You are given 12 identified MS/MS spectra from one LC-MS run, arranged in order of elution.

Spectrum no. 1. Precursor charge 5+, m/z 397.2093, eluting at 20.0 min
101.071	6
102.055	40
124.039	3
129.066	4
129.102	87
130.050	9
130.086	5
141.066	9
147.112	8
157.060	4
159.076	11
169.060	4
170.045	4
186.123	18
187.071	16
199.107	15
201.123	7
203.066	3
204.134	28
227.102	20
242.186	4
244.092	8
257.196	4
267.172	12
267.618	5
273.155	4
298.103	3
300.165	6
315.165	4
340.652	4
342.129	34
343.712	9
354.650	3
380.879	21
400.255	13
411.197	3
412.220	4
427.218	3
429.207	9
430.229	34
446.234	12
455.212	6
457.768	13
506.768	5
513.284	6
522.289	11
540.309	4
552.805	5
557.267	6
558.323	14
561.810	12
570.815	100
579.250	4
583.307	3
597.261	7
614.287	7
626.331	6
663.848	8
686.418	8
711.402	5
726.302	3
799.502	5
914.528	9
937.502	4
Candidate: VGKNEQGEPEDLKKPEGK (confident, 99%)
Mods: none
Bond coverage: 10 of 17
Interpreted peaks: 147.112 is y_1; 204.134 is y_2; 430.229 is y_4; 558.323 is y_5; 686.418 is y_6; 343.712 is y_6²⁺; 799.502 is y_7; 400.255 is y_7²⁺; 267.172 is y_7³⁺; 914.528 is y_8; 457.768 is y_8²⁺; 522.289 is y_9²⁺; 570.815 is y_10²⁺; 380.879 is y_10³⁺; 663.848 is y_12²⁺; 130.086 is y_1-NH3; 186.123 is y_2-H2O; 315.165 is y_3-H2O; 412.220 is y_4-H2O; 540.309 is y_5-H2O; 513.284 is y_9-H2O²⁺; 561.810 is y_10-H2O²⁺; 626.331 is y_11-H2O²⁺; 129.102 is a_2; 257.196 is a_3; 159.076 is internal GE-CO; 169.060 is internal GE-H2O; 187.071 is internal GE; 199.107 is internal EP-CO; 227.102 is internal EP; 242.186 is internal LK; 244.092 is internal NE; 300.165 is internal GKN; 342.129 is internal PED; 429.207 is internal GKNE; 455.212 is internal PEDL; 583.307 is internal PEDLK; 711.402 is internal PEDLKK; 101.071 is Q immonium; 102.055 is E immonium

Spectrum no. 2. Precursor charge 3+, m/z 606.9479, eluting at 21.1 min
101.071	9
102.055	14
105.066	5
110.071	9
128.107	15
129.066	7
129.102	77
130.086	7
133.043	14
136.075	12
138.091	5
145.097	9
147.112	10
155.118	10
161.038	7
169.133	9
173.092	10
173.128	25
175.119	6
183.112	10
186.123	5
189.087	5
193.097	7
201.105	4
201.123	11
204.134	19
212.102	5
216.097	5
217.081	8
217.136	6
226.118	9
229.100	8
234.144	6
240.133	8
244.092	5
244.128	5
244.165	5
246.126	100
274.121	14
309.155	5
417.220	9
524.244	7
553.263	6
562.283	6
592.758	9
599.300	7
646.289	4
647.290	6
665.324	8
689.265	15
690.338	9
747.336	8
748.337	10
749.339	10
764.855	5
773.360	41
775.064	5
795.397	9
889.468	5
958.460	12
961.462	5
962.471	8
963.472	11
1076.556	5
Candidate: C(+57.02)ISEDQKYGGKGYEGK (probable, 90%)
Mods: carbamidomethylation on C1
Bond coverage: 7 of 15
Interpreted peaks: 147.112 is y_1; 204.134 is y_2; 553.263 is y_5; 795.397 is y_8; 958.460 is y_9; 665.324 is y_12²⁺; 773.360 is y_14²⁺; 274.121 is b_2; 129.102 is y_1-H2O; 130.086 is y_1-NH3; 186.123 is y_2-H2O; 599.300 is y_11-NH3²⁺; 133.043 is a_1; 246.126 is a_2; 101.071 is Q immonium; 102.055 is E immonium; 136.075 is Y immonium

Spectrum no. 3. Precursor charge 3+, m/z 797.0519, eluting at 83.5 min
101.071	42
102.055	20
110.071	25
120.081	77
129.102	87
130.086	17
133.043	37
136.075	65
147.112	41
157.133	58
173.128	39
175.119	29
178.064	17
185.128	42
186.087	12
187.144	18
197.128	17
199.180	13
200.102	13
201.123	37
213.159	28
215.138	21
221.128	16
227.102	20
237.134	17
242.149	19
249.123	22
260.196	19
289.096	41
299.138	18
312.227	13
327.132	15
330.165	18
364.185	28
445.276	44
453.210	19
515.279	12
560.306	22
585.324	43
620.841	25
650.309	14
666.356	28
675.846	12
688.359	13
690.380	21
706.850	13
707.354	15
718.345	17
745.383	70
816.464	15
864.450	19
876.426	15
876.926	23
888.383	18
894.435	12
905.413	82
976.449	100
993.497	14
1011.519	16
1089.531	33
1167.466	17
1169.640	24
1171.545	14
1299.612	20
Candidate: ALSAVHSPTFC(+57.02)QLAC(+57.02)GQDGQLK as its M+1 isotope (probable, 90%)
Mods: carbamidomethylation on C11 and carbamidomethylation on C15
Bond coverage: 14 of 21
Interpreted peaks: 147.112 is y_1; 260.196 is y_2; 445.276 is y_4; 560.306 is y_5; 688.359 is y_6; 745.383 is y_7; 905.413 is y_8; 453.210 is y_8²⁺; 976.449 is y_9; 1089.531 is y_10; 185.128 is b_2; 666.356 is b_7; 864.450 is b_9; 1011.519 is b_10; 1171.545 is b_11; 1299.612 is b_12; 650.309 is b_12²⁺; 706.850 is b_13²⁺; 129.102 is y_1-H2O; 130.086 is y_1-NH3; 364.185 is y_7-H2O²⁺; 888.383 is y_8-NH3; 157.133 is a_2; 173.128 is internal LS-CO; 186.087 is internal GQ; 201.123 is internal LS; 221.128 is internal TF-CO; 237.134 is internal VH; 242.149 is internal QL; 249.123 is internal TF; 289.096 is internal C(+57.02)Q; 101.071 is Q immonium; 110.071 is H immonium; 120.081 is F immonium; 133.043 is C(cam) immonium; 707.354 is b_13²⁺ M+1

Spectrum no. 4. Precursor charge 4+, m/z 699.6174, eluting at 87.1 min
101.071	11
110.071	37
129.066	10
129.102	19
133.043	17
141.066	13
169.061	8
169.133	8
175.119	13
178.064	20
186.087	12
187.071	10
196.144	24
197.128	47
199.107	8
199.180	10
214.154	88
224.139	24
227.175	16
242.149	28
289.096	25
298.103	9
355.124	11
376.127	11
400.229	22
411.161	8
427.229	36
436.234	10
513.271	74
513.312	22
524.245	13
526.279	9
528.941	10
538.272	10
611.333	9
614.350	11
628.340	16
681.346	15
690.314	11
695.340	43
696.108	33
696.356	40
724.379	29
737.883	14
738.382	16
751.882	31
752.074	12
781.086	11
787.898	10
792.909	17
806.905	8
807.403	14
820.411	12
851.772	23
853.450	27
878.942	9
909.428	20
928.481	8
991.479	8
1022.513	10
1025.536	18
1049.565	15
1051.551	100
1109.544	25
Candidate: QLPSAGPDKNLVTGDHIPTPQDLPQR as its M+1 isotope (probable, 90%)
Mods: none
Bond coverage: 8 of 25
Interpreted peaks: 175.119 is y_1; 400.229 is y_3; 513.312 is y_4; 628.340 is y_5; 853.450 is y_7; 427.229 is y_7²⁺; 1051.551 is y_9; 526.279 is y_9²⁺; 787.898 is y_14²⁺; 851.772 is y_24³⁺; 242.149 is b_2; 738.382 is y_6-H2O; 224.139 is b_2-H2O; 991.479 is b_10-NH3; 806.905 is b_16-H2O²⁺; 807.403 is b_16-NH3²⁺; 101.071 is a_1; 214.154 is a_2; 129.066 is internal AG; 199.107 is internal PT; 411.161 is internal TGDH; 110.071 is H immonium

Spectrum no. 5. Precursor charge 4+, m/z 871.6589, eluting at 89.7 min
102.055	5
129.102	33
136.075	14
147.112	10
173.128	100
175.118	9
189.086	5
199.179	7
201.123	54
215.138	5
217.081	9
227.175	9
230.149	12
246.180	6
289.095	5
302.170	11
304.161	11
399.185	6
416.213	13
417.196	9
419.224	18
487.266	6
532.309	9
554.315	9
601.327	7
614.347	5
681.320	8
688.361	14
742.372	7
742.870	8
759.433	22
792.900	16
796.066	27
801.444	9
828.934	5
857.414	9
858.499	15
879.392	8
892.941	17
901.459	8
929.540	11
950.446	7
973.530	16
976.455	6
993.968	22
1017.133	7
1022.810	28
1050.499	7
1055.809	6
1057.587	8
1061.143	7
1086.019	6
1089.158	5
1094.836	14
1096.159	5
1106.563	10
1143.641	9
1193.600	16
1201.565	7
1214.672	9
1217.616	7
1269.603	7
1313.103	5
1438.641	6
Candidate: SLTDPSQESHTEAISDAETSSSDISFSGIATRR as its M+1 isotope (probable, 90%)
Mods: none
Bond coverage: 15 of 32
Interpreted peaks: 175.118 is y_1; 554.315 is y_10²⁺; 742.372 is y_14²⁺; 792.900 is y_15²⁺; 857.414 is y_16²⁺; 892.941 is y_17²⁺; 950.446 is y_18²⁺; 993.968 is y_19²⁺; 1050.499 is y_20²⁺; 1086.019 is y_21²⁺; 1269.603 is y_24²⁺; 1313.103 is y_25²⁺; 1022.810 is y_29³⁺; 1061.143 is y_30³⁺; 1094.836 is y_31³⁺; 201.123 is b_2; 302.170 is b_3; 417.196 is b_4; 399.185 is b_4-H2O; 173.128 is a_2; 189.086 is internal TS; 215.138 is internal LT; 217.081 is internal TD; 102.055 is E immonium; 742.870 is y_14²⁺ M+1

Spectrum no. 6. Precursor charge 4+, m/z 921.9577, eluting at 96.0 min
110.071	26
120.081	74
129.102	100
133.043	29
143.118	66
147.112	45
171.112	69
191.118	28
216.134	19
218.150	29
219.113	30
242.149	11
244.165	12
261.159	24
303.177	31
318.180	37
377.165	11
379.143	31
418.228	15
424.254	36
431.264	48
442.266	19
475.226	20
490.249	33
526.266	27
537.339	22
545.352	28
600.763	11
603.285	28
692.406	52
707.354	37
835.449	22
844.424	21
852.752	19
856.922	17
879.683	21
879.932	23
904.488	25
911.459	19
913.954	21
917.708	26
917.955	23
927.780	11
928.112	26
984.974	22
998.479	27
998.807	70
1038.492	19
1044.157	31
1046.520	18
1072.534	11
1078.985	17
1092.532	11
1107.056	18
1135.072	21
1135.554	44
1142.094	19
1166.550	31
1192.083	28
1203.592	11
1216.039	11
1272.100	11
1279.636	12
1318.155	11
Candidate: AVLGTIHPDPEIEESKQETSMILDSEKTSETAAK (probable, 90%)
Mods: none
Bond coverage: 14 of 33
Interpreted peaks: 147.112 is y_1; 218.150 is y_2; 707.354 is y_7; 835.449 is y_8; 418.228 is y_8²⁺; 526.266 is y_10²⁺; 1166.550 is y_11; 1279.636 is y_12; 984.974 is y_18²⁺; 1092.532 is y_20²⁺; 927.780 is y_25³⁺; 998.479 is y_27³⁺; 1044.157 is y_28³⁺; 171.112 is b_2; 442.266 is b_5; 692.406 is b_7; 904.488 is b_9; 1203.592 is b_22²⁺; 129.102 is y_1-H2O; 424.254 is b_5-H2O; 537.339 is b_6-H2O; 1072.534 is b_20-H2O²⁺; 143.118 is a_2; 917.708 is precursor-NH3⁴⁺; 110.071 is H immonium; 917.955 is precursor-NH3⁴⁺ M+1; 928.112 is y_25³⁺ M+1; 998.807 is y_27³⁺ M+1

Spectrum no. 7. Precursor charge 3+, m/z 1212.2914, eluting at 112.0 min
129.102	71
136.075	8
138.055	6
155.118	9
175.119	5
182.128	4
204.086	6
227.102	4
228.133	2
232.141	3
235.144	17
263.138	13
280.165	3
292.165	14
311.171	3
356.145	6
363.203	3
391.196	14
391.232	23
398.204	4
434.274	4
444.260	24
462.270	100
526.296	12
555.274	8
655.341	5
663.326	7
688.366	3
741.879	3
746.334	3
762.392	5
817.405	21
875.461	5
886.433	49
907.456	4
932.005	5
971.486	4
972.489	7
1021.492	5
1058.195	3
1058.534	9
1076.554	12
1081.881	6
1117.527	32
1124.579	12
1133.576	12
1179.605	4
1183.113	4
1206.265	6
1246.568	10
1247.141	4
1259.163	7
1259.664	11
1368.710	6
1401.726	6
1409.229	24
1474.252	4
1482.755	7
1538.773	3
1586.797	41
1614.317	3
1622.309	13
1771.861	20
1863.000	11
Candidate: VYKAPEEPNIQVNPLGIPVNSKEPEEVATC(+57.02)VGR as its M+1 isotope (probable, 90%)
Mods: carbamidomethylation on C30
Bond coverage: 19 of 32
Interpreted peaks: 175.119 is y_1; 232.141 is y_2; 663.326 is y_6; 762.392 is y_7; 1117.527 is y_10; 1246.568 is y_11; 1771.861 is y_16; 886.433 is y_16²⁺; 971.486 is y_18²⁺; 1076.554 is y_20²⁺; 1133.576 is y_21²⁺; 1183.113 is y_22²⁺; 1247.141 is y_23²⁺; 1409.229 is y_26²⁺; 1586.797 is y_29²⁺; 1622.309 is y_30²⁺; 1081.881 is y_30³⁺; 1124.579 is y_31³⁺; 263.138 is b_2; 391.232 is b_3; 462.270 is b_4; 280.165 is b_5²⁺; 688.366 is b_6; 817.405 is b_7; 1368.710 is b_12; 1482.755 is b_13; 741.879 is b_13²⁺; 875.461 is b_16²⁺; 1863.000 is b_17; 932.005 is b_17²⁺; 1259.163 is b_23²⁺; 444.260 is b_4-H2O; 235.144 is a_2; 434.274 is a_4; 227.102 is internal PE; 228.133 is internal NI; 292.165 is internal YK; 311.171 is internal VNP; 356.145 is internal PEE; 363.203 is internal YKA; 398.204 is internal PVNS; 526.296 is internal PVNSK; 655.341 is internal PVNSKE; 136.075 is Y immonium; 1259.664 is b_23²⁺ M+1

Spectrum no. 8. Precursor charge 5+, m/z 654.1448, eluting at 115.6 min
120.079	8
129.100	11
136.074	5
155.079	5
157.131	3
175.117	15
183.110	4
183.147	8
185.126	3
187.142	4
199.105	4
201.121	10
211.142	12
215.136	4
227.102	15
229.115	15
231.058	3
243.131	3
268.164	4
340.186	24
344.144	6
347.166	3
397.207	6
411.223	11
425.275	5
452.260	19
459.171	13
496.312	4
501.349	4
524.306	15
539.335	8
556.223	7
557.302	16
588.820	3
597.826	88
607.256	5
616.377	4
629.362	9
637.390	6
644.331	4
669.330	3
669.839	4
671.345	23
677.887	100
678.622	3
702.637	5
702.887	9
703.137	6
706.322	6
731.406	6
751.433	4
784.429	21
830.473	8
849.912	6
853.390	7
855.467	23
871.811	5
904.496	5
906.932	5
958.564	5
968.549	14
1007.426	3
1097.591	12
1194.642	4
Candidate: LDDDPPPSTLLKDYQNVPGIEKVDDVVKR as its M+1 isotope (probable, 90%)
Mods: none
Bond coverage: 15 of 28
Interpreted peaks: 175.117 is y_1; 501.349 is y_4; 616.377 is y_5; 731.406 is y_6; 830.473 is y_7; 958.564 is y_8; 629.362 is y_11²⁺; 677.887 is y_12²⁺; 452.260 is y_12³⁺; 871.811 is y_23³⁺; 229.115 is b_2; 344.144 is b_3; 459.171 is b_4; 556.223 is b_5; 849.912 is b_15²⁺; 906.932 is b_16²⁺; 201.121 is a_2; 268.164 is internal PGI; 397.207 is internal PGIE; 136.074 is Y immonium

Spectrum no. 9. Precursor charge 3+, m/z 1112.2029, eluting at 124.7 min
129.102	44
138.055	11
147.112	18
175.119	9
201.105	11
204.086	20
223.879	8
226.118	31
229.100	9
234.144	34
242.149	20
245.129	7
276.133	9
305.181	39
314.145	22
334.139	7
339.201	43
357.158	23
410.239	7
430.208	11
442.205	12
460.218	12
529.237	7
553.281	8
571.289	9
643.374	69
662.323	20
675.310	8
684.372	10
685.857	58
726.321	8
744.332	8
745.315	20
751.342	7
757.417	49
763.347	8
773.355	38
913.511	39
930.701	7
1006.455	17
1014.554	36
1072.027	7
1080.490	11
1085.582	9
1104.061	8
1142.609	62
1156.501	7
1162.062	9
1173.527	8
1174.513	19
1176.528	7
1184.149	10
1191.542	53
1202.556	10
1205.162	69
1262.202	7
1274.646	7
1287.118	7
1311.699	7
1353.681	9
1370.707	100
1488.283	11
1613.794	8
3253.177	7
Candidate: MGITGNTSPFGQPFSQAGGQPMGATGVNPQLASK as its M+1 isotope (probable, 85%)
Mods: none
Bond coverage: 14 of 33
Interpreted peaks: 147.112 is y_1; 234.144 is y_2; 305.181 is y_3; 643.374 is y_6; 757.417 is y_7; 913.511 is y_9; 1014.554 is y_10; 1085.582 is y_11; 1142.609 is y_12; 1370.707 is y_14; 685.857 is y_14²⁺; 1072.027 is y_22²⁺; 460.218 is b_5; 675.310 is b_7; 1006.455 is b_10; 1191.542 is b_12; 129.102 is y_1-H2O; 1353.681 is y_14-NH3; 442.205 is b_5-H2O; 744.332 is b_8-H2O; 745.315 is b_8-NH3; 1173.527 is b_12-H2O; 1174.513 is b_12-NH3; 201.105 is internal PM-CO; 226.118 is internal QP; 229.100 is internal PM; 242.149 is internal QL; 245.129 is internal PF; 314.145 is internal QAGG; 339.201 is internal PQL; 357.158 is internal QPM; 410.239 is internal PQLA; 430.208 is internal PFGQ

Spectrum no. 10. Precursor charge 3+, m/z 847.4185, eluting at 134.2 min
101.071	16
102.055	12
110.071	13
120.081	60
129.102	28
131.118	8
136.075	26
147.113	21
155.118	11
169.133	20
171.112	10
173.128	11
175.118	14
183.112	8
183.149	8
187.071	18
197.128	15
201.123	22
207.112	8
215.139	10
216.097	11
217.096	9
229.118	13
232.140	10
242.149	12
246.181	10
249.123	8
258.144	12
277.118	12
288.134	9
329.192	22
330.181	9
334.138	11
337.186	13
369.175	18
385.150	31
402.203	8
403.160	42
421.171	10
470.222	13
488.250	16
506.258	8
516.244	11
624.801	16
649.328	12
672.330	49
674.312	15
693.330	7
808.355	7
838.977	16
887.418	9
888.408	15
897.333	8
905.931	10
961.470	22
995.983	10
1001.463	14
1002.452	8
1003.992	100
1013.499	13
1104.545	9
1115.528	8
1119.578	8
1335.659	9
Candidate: EGFSIPVSADGFKFGISEPGNQEK (probable, 90%)
Mods: none
Bond coverage: 9 of 23
Interpreted peaks: 147.113 is y_1; 672.330 is y_6; 888.408 is y_8; 905.931 is y_17²⁺; 1003.992 is y_19²⁺; 187.071 is b_2; 334.138 is b_3; 421.171 is b_4; 1335.659 is b_13; 129.102 is y_1-H2O; 258.144 is y_2-H2O; 403.160 is b_4-H2O; 516.244 is b_5-H2O; 102.055 is a_1; 470.222 is internal PVSAD; 101.071 is Q immonium; 120.081 is F immonium

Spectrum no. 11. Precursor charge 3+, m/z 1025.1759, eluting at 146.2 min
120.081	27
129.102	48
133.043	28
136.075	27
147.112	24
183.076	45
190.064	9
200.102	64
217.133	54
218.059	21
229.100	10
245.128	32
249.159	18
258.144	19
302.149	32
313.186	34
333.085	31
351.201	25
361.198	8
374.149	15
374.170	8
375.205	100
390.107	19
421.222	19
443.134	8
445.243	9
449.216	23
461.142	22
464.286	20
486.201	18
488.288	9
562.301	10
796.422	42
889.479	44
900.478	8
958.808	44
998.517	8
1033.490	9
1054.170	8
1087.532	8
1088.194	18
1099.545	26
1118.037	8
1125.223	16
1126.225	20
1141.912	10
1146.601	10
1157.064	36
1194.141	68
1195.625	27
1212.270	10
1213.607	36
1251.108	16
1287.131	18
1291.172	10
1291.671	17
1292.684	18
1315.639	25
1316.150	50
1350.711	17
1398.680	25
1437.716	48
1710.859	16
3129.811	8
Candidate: AQPFGFIDSDTDAEEERIPATPVVIPMK (probable, 90%)
Mods: none
Bond coverage: 11 of 27
Interpreted peaks: 147.112 is y_1; 375.205 is y_3; 488.288 is y_4; 998.517 is y_18²⁺; 1099.545 is y_20²⁺; 1157.064 is y_21²⁺; 1213.607 is y_22²⁺; 1287.131 is y_23²⁺; 1315.639 is y_24²⁺; 1437.716 is y_26²⁺; 958.808 is y_26³⁺; 200.102 is b_2; 1398.680 is b_26²⁺; 129.102 is y_1-H2O; 183.076 is b_2-NH3; 302.149 is internal PFG; 449.216 is internal PFGF; 562.301 is internal PFGFI; 120.081 is F immonium; 1316.150 is y_24²⁺ M+1

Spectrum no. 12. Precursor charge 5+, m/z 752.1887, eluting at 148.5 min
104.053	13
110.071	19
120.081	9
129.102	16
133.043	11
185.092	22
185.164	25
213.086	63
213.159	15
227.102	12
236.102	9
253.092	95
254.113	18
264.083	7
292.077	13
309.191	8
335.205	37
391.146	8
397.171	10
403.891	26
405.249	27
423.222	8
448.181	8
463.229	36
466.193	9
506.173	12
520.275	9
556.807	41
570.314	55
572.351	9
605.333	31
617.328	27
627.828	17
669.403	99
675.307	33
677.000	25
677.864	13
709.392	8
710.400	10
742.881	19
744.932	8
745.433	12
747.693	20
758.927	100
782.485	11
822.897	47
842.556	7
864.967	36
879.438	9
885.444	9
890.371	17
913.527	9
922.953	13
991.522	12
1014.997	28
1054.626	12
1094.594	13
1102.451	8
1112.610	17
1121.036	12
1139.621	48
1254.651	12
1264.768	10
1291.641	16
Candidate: HDPLPDPLKVPPPLPDPSSIC(+57.02)MVDPEMLPPKTAR (confident, 99%)
Mods: carbamidomethylation on C21
Bond coverage: 18 of 33
Interpreted peaks: 572.351 is y_5; 669.403 is y_6; 335.205 is y_6²⁺; 782.485 is y_7; 913.527 is y_8; 1139.621 is y_10; 570.314 is y_10²⁺; 1254.651 is y_11; 627.828 is y_11²⁺; 742.881 is y_13²⁺; 822.897 is y_14²⁺; 879.438 is y_15²⁺; 922.953 is y_16²⁺; 1014.997 is y_18²⁺; 677.000 is y_18³⁺; 1121.036 is y_20²⁺; 747.693 is y_20³⁺; 253.092 is b_2; 463.229 is b_4; 675.307 is b_6; 885.444 is b_8; 1112.610 is b_10; 556.807 is b_10²⁺; 605.333 is b_11²⁺; 403.891 is b_11³⁺; 758.927 is b_14²⁺; 864.967 is b_16²⁺; 1094.594 is b_10-H2O; 991.522 is b_19-H2O²⁺; 185.092 is internal PS; 213.086 is internal DP; 227.102 is internal PE; 264.083 is internal C(+57.02)M-CO; 292.077 is internal C(+57.02)M; 391.146 is internal C(+57.02)MV; 397.171 is internal PDPS; 405.249 is internal PPPL; 423.222 is internal DPLP; 506.173 is internal C(+57.02)MVD; 520.275 is internal PLPDP; 617.328 is internal PPPLPD; 104.053 is M immonium; 110.071 is H immonium; 133.043 is C(cam) immonium

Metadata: Species sampled: Homo sapiens. Sample details: method: strong cation exchange fractionation; extract: strong cation exchange peptide fraction; fraction: SCX fraction 5. The proteins were cleaved with trypsin. The experiment used HCD for fragmentation.